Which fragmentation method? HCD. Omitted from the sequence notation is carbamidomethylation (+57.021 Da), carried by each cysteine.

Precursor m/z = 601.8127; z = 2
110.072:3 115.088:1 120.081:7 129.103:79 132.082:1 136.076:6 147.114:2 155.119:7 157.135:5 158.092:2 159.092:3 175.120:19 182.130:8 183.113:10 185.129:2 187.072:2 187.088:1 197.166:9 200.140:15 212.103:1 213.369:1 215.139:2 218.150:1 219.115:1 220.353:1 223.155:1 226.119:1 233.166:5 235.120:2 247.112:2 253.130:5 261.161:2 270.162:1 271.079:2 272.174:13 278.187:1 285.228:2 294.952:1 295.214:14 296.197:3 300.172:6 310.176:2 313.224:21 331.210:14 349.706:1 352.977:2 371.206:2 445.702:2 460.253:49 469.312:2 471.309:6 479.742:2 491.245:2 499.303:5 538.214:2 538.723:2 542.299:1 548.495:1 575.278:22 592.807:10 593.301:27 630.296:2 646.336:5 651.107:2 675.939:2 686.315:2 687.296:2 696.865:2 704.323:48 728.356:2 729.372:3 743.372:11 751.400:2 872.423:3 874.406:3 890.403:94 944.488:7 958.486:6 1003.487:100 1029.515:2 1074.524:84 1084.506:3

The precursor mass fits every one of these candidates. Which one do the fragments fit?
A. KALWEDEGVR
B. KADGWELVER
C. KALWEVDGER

A, peptide KALWEDEGVR. Tally of matched b and y ions: 14 for A, 4 for B and 10 for C.

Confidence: very high, 99%
Annotation: 157.135 (internal-AL-CO); 158.092 (y1-NH3); 159.092 (W immonium); 175.120 (y1); 182.130 (b2-H2O); 183.113 (b2-NH3); 185.129 (internal-AL); 187.072 (internal-EG); 200.140 (b2); 272.174 (internal-LW-CO); 285.228 (a3); 295.214 (b3-H2O); 296.197 (b3-NH3); 300.172 (internal-LW); 313.224 (b3); 331.210 (y3); 371.206 (internal-ALW); 445.702 (y7²⁺); 460.253 (y4); 471.309 (a4); 499.303 (b4); 575.278 (y5); 592.807 (p-H2O²⁺); 593.301 (p-NH3²⁺); 686.315 (y6-H2O); 687.296 (y6-NH3); 704.323 (y6); 743.372 (b6); 872.423 (b7); 890.403 (y7); 1003.487 (y8); 1074.524 (y9)